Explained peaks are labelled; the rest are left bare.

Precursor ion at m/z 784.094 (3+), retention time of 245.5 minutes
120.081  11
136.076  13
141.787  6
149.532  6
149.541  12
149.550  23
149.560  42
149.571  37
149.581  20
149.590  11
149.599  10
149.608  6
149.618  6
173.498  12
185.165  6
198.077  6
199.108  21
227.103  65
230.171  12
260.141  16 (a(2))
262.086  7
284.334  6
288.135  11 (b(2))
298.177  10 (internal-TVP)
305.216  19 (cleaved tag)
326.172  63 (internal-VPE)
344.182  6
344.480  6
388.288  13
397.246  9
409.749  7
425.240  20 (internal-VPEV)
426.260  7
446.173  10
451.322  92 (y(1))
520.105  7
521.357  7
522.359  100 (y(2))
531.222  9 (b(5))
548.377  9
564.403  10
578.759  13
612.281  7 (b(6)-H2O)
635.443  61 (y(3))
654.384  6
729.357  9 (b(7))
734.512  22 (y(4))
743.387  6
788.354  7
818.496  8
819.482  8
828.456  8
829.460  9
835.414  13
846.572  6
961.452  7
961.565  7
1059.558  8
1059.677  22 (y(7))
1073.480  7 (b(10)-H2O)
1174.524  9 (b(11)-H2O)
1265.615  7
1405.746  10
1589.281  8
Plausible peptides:
* TWGADVVNM(ox)TTVPEVVLAK(tmtpro), probable
Formula: C99[13C]7H173N23[15N]2O32S | Intensity explained: 46% | From protein: S-methyl-5'-thioadenosine phosphorylase (Mtap, Q9CQ65) | Position in protein: 188-206 | Organism: Mus musculus | Neutral mass: 2349.260 Da | Order not fixed by the main ion series: T1-W2, G3-D5, N8-V12, P13-V15

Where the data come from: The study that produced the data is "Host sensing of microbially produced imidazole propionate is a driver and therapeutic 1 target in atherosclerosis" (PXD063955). The material is from Mus musculus. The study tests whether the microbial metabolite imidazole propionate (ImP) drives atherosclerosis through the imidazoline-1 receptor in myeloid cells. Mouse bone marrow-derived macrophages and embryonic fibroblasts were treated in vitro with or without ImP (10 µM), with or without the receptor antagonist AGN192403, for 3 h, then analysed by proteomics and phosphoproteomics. The sample was digested using trypsin. Recorded with HCD fragmentation (instrument: Orbitrap Fusion).